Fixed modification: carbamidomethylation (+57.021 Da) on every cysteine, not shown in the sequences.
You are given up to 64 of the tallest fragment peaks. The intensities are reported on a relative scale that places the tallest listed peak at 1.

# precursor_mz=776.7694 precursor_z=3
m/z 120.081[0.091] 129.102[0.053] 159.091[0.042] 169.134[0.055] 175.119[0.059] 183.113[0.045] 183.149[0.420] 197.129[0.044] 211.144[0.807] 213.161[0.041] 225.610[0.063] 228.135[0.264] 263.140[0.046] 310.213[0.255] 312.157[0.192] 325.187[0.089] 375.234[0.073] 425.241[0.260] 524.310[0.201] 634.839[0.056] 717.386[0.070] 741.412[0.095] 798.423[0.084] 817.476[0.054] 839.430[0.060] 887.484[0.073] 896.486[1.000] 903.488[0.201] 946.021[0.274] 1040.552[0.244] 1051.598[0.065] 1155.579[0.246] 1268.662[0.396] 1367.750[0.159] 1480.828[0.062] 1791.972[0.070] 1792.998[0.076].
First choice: INPLVPVDLVIDHSVQVDVTR
Confidence: 99%
Molecular formula: C104H174N28O32; Matched intensity: 89%; Backbone bonds with an ion: 14 of 20; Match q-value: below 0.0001; Species: Solanum lycopersicum; Precursor neutral mass: 2327.286 Da; Order not fixed by the main ion series: I1-N2, P6-V7, S14-V15, Q16-D18, V19-T20
Peaks accounted for:
ion	m/z
VP-CO internal	169.134
y1	175.119
PL-CO internal	183.149
VP internal	197.129
PL internal	211.144
LV internal	213.161
b2	228.135
PLV internal	310.213
PVD internal	312.157
b3	325.187
y3	375.234
PVDL internal	425.241
PVDLV internal	524.310
y11++	634.839
y6	717.386
y14++	798.423
y16-H2O++	887.484
y16++	896.486
y8	903.488
y17++	946.021
y9	1040.552
y10	1155.579
y11	1268.662
y12	1367.750
y13	1480.828
y16	1791.972

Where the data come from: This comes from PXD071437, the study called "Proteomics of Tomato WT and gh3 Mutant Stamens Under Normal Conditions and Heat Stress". The biological source of the sample is Solanum lycopersicum. Stamens ground, lysed in SDT buffer, FASP tryptic digestion, nano-UPLC coupled to Q Exactive Plus orbitrap mass spectrometer. The sample: strain: Micro-Tom; material: stamens from 10 mm floral buds. For digestion, trypsin was used.